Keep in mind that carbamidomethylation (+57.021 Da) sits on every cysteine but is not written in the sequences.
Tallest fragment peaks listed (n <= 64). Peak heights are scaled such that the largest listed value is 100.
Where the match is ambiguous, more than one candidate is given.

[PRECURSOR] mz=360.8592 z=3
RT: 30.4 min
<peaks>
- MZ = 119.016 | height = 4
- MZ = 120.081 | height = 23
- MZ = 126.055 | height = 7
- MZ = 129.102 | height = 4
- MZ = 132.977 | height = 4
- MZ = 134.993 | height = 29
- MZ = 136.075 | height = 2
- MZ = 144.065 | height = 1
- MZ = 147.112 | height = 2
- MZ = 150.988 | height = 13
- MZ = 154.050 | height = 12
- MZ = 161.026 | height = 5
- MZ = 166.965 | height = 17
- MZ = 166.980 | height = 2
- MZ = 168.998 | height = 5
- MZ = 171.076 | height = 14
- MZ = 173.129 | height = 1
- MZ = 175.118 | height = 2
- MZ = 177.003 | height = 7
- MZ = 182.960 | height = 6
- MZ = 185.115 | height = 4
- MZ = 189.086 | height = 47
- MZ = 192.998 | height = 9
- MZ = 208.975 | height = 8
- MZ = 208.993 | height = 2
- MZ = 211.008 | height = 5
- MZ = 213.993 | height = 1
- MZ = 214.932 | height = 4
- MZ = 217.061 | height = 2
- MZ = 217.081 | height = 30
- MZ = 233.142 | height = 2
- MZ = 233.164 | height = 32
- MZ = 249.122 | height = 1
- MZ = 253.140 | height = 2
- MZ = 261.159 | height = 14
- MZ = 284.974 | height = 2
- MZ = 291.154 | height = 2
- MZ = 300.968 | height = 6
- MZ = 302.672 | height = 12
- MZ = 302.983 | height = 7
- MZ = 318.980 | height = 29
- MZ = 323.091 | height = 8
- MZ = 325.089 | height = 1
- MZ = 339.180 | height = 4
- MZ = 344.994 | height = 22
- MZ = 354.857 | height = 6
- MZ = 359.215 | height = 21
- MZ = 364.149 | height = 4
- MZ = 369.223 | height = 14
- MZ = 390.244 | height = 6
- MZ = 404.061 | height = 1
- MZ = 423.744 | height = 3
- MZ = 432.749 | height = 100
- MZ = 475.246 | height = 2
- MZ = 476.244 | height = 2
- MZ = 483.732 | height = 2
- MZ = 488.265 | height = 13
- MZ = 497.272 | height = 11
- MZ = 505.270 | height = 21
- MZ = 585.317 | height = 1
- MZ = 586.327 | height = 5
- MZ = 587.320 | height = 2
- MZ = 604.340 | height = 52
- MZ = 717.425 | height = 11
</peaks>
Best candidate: SEFLVDRSK, 99%
Calculated mass: 1079.5611 Da; Matched intensity: 60%; Protein match: Toll-like receptor 1 (TLR1, Q15399); Location: 25-33; Protein's organism: Homo sapiens; Order taken from the database: R7-S8
What each peak is: 432.749 y7(2+); 604.340 y5; 189.086 a2; 233.164 int FL-28; 217.081 b2; 120.081 F immonium; 359.215 y6(2+); 505.270 y4; 261.159 int FL; 488.265 y8-18(2+); 302.672 y5(2+); 717.425 y6; 497.272 y8(2+); 390.244 y3; 354.857 p-18(3+); 586.327 y5-18; 129.102 y1-18; 364.149 b3; 423.744 y7-18(2+); 147.112 y1; 253.140 y4(2+)

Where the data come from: Source organism: Homo sapiens. Frag. method: HCD.